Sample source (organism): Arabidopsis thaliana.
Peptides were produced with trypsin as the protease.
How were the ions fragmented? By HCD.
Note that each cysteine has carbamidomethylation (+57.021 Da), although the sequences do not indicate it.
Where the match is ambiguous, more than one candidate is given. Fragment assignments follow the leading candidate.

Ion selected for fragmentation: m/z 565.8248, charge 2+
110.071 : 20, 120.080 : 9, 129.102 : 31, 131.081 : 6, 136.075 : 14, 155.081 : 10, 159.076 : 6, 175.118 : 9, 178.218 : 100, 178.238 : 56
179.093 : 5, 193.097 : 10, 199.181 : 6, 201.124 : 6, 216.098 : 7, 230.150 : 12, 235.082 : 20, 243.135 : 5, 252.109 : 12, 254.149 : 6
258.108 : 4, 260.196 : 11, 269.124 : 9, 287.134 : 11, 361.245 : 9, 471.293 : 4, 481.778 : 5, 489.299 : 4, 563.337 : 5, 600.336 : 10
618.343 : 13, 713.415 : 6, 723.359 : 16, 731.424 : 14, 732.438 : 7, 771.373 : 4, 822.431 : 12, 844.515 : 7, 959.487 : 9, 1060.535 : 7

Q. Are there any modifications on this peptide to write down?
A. Modifications to report: none.

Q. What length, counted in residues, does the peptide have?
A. It has 10 residues.

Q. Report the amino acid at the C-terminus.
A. Leucine or isoleucine, written L/I.

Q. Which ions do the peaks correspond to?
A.
260.196: y2
361.245: y3
489.299: y4
618.343: y5
731.424: y6
844.515: y7
159.076: b2
287.134: b3
471.293: y4-H2O
600.336: y5-H2O
713.415: y6-H2O
269.124: b3-H2O
131.081: a2

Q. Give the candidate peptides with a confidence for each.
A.
#1 ASQLLEQTKL, probability 0.99

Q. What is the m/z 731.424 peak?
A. Peak at m/z 731.424, assigned y6: the last 6 residues (LEQTKL), charge 1+.

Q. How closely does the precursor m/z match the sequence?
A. +0.7 ppm, based on a calculated m/z of 565.8244.